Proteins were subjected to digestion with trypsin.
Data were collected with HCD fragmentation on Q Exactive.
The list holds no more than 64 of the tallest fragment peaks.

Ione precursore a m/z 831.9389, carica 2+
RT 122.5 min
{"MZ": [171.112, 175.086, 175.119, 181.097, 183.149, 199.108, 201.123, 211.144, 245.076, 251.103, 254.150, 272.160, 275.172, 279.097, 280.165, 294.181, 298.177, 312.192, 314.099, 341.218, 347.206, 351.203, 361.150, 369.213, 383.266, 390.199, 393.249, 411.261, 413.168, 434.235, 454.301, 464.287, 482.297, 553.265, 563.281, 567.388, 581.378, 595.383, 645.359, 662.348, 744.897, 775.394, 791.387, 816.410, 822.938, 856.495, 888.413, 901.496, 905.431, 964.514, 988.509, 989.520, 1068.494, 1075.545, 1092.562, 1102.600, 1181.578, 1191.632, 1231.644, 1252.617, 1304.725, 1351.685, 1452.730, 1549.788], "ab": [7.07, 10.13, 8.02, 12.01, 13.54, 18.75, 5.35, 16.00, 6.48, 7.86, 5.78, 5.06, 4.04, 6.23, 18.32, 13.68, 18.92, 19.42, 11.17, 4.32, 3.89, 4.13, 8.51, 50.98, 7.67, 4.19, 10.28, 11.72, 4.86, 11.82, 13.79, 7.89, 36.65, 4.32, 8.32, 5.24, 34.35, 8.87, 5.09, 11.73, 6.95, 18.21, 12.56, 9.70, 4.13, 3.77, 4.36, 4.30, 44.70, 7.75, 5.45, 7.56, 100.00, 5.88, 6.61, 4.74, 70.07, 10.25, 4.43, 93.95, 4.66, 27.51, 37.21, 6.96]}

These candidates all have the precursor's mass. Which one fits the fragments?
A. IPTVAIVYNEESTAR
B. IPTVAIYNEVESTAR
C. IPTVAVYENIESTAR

B. The b and y ions that match come to 16 for A, 19 for B and 14 for C.

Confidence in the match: firm
Identified fragments: 175.12 -> y1, 347.21 -> y3, 434.24 -> y4, 563.28 -> y5, 662.35 -> y6, 791.39 -> y7, 905.43 -> y8, 1068.49 -> y9, 1181.58 -> y10, 1252.62 -> y11, 1351.69 -> y12, 1452.73 -> y13, 1549.79 -> y14, 775.39 -> y14²⁺, 211.14 -> b2, 312.19 -> b3, 411.26 -> b4, 482.30 -> b5, 595.38 -> b6, 888.41 -> y8-NH3, 294.18 -> b3-H2O, 393.25 -> b4-H2O, 464.29 -> b5-H2O, 183.15 -> a2, 383.27 -> a4, 454.30 -> a5, 567.39 -> a6, 822.94 -> precursor-H2O²⁺, 171.11 -> int(VA), 181.10 -> int(PT-H2O), 199.11 -> int(PT), 201.12 -> int(TV), 254.15 -> int(TVA-H2O), 272.16 -> int(TVA), 280.17 -> int(PTV-H2O), 298.18 -> int(PTV), 369.21 -> int(PTVA), 645.36 -> int(PTVAIY)